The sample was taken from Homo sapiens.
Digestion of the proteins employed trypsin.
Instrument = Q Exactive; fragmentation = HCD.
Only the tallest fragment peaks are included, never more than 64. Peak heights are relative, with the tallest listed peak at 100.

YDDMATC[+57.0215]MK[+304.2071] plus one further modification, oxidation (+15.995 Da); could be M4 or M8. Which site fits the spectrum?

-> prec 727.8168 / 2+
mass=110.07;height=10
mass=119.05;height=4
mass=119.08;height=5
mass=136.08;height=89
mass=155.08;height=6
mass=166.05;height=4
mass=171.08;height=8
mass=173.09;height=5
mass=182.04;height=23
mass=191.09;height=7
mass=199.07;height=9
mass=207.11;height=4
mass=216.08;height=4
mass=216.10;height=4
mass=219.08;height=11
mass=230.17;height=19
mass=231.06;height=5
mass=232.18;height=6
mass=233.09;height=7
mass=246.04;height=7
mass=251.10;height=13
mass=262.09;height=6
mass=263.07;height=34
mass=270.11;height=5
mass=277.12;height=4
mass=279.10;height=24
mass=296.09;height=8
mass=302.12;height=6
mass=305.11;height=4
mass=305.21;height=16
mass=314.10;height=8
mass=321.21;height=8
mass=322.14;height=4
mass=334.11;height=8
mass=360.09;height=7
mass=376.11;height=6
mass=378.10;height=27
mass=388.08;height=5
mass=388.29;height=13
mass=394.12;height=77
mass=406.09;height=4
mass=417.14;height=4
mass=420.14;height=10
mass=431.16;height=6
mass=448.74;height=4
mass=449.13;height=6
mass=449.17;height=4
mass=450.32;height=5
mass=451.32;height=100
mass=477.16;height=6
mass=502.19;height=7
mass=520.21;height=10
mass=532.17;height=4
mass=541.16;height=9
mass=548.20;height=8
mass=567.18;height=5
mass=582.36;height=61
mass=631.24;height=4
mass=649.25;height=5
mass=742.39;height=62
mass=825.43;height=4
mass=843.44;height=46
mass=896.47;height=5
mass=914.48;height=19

The ions y2 at 582.36, y3 at 742.39 and y4 at 843.44 fit M4 and not M8. The peptide is YDDM[+15.9949]ATC[+57.0215]MK[+304.2071]; the site is M4.

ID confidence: 99%
Interpreted peaks: 136.08 = imm. Y; 155.08 = int AT-H2O; 173.09 = int AT; 191.09 = int M[+15.9949]A-CO; 219.08 = int M[+15.9949]A; 231.06 = int DD; 251.10 = a2; 262.09 = int TC[+57.0215]; 263.07 = int DM[+15.9949]; 279.10 = b2; 305.21 = intact tag; 334.11 = int DM[+15.9949]A; 376.11 = b3-H2O; 378.10 = int DDM[+15.9949]; 394.12 = b3; 448.74 = y5-H2O++; 449.13 = int DDM[+15.9949]A; 451.32 = y1; 477.16 = b4-CH4SO; 541.16 = b4; 548.20 = b5-CH4SO; 582.36 = y2; 649.25 = b6-CH4SO; 742.39 = y3; 825.43 = y4-H2O; 843.44 = y4; 896.47 = y5-H2O; 914.48 = y5